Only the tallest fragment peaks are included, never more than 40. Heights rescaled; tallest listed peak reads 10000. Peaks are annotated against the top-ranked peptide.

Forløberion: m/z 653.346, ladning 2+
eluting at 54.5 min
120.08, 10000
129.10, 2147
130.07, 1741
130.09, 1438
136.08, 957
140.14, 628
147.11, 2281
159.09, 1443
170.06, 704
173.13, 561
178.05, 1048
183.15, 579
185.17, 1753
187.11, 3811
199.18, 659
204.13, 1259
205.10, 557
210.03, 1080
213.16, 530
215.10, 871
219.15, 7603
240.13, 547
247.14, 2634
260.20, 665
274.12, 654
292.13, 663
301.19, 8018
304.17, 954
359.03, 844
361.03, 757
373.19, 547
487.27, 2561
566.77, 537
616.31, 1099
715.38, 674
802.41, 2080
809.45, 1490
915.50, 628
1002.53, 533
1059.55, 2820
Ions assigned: 147.11: y1; 204.13: y2; 301.19: y3; 487.27: y4; 616.31: y5; 715.38: y6; 802.41: y7; 915.50: y8; 1002.53: y9; 1059.55: y10; 247.14: b2; 304.17: b3; 129.10: y1-H2O; 130.09: y1-NH3; 187.11: y2-NH3; 373.19: b4-H2O; 219.15: a2; 205.10: int. FG; 274.12: int. FGS-H2O; 292.13: int. FGS; 120.08: F immonium; 159.09: W immonium
Best hit: VFGSLSVEWPGK, 0.99
Mods: none | Theoretical neutral mass: 1304.6765 Da | Backbone bonds with an ion: 10 of 11 | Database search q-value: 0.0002 | Source protein: Cytoplasmic polyadenylation element-binding protein 1 (CPEB1, Q9BZB8) | Residues: 333-344 | Protein's organism: Homo sapiens | Measured neutral mass: 1304.677 Da | Residues whose order the peaks leave open: V1-F2

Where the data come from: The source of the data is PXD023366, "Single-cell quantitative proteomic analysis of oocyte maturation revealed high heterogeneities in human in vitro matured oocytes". Source species: Homo sapiens. Conditions of this sample: material: oocyte (single cell); time: germinal vesicle stage; treatment: none (immature). The digest was prepared with trypsin. Acquisition details: instrument Q Exactive HF, fragmentation HCD.